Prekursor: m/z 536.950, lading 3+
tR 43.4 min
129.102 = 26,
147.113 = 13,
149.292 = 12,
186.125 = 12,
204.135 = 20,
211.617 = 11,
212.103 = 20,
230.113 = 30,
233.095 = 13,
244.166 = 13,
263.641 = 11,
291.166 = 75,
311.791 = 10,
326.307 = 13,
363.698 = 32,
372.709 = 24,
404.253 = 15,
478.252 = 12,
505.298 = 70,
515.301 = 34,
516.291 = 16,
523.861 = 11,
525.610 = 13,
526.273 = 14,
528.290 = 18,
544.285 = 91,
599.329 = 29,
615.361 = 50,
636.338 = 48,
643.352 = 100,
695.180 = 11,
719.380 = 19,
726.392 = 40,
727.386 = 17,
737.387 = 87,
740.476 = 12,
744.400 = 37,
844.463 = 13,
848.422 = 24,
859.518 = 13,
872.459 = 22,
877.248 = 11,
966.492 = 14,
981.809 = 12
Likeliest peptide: [Carbamidomethyl]-GARTTVTQTMTLSGK
Confidence in the match: 70%
Alternative assignments: none
Measured neutral mass: 1607.828 Da
Fragment annotation: 129.102 = y1-H2O+, 147.113 = y1+, 186.125 = y2-H2O+, 204.135 = y2+, 212.103 = TQ-H2O internal, 230.113 = TQ internal, 233.095 = TM internal, 263.641 = b5-H2O++, 291.166 = y3+, 363.698 = b7-H2O++, 404.253 = y4+, 478.252 = b9-H2O++, 505.298 = y5+, 516.291 = a5+, 526.273 = b5-H2O+, 544.285 = b5+, 615.361 = a6+, 636.338 = y6+, 643.352 = b6+, 719.380 = y7-H2O+, 726.392 = b7-H2O+, 737.387 = y7+, 744.400 = b7+, 844.463 = a8+, 848.422 = y8-NH3+, 872.459 = b8+, 966.492 = y9+

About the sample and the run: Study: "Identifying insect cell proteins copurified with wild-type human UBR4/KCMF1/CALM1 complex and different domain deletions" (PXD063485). The biological source of the sample is Trichoplusia ni. Conditions of this sample: strain: High Five cells; material: purified recombinant human UBR4/KCMF1/CALM1 complex with copurified insect proteins; extract: HisTrap affinity and size-exclusion purification. The digesting enzyme was trypsin. Tandem mass spectra were obtained on Orbitrap Exploris 480 by means of HCD fragmentation.